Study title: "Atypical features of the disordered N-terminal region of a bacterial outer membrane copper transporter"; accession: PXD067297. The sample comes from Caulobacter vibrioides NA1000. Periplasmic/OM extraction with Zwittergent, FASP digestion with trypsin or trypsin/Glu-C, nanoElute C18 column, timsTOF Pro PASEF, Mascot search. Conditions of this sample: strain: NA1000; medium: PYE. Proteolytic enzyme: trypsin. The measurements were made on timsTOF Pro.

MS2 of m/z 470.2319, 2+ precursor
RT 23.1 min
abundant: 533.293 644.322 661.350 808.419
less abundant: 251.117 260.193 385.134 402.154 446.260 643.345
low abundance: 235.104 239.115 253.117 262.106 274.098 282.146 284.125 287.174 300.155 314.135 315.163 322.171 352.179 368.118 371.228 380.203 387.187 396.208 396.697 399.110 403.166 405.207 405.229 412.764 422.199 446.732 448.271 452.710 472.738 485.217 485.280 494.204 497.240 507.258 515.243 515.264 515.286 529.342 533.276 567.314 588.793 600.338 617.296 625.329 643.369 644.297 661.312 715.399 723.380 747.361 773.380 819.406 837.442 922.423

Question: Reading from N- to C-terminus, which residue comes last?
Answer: K, that is, lysine.

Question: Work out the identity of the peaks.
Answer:
- 251.117: a2
- 260.193: y2
- 282.146: internal-GEL-H2O
- 300.155: internal-GEL
- 322.171: y6-H2O^2+
- 371.228: y3-H2O
- 387.187: internal-SGEL
- 446.260: y4
- 494.204: b4
- 515.286: y5-H2O
- 533.293: y5
- 643.345: y6-H2O
- 644.322: y6-NH3
- 661.350: y6
- 808.419: y7

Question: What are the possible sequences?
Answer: MFQSGELK (high)

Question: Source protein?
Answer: Glutaredoxin (CCNA_02591, A0A0H3CA63), residues 95 to 102.

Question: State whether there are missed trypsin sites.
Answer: There are none.

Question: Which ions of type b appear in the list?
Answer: b4.

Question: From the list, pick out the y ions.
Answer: y2, y4, y5, y6 and y7.